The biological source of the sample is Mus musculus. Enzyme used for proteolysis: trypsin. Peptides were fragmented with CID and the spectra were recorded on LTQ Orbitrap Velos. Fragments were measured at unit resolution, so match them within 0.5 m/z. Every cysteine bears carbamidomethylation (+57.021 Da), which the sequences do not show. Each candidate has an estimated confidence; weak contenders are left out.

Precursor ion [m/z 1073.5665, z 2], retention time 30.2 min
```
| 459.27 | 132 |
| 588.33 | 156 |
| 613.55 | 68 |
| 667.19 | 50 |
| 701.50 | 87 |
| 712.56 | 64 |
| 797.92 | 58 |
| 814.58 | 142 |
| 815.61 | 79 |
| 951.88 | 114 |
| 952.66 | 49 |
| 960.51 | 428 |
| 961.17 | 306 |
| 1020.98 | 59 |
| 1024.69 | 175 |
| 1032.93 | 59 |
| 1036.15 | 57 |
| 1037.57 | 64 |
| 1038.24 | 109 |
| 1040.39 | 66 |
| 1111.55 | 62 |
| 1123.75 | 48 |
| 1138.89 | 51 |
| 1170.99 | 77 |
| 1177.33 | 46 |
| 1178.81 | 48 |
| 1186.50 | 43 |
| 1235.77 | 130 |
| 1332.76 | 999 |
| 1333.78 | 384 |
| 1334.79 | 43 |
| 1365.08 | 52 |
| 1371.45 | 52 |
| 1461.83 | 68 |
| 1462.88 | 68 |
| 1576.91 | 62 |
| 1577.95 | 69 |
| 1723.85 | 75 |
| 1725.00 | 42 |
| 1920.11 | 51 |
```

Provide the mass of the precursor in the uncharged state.
2145.118 Da; that is (m/z − 1.00728) times 2.

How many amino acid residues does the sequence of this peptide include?
The peptide is 19 residues long.

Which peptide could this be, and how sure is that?
ILPVFDEPPNPTNVEESLK[Label:13C(6)15N(2)] (prob. 99%)

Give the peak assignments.
613.55 -> y5, 712.56 -> y6, 1024.69 -> y9, 1235.77 -> y11, 1332.76 -> y12, 667.19 -> y12^2, 1461.83 -> y13, 1576.91 -> y14, 1723.85 -> y15, 1920.11 -> y17, 960.51 -> y17^2, 814.58 -> b7, 951.88 -> y17-H2O^2, 815.61 -> b7 isotope, 1333.78 -> y12 isotope, 1462.88 -> y13 isotope, 1577.95 -> y14 isotope, 1725.00 -> y15 isotope

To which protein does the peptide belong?
Tropomodulin-3 (Tmod3, Q9JHJ0), residues 173 to 191.

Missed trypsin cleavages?
Count: 0.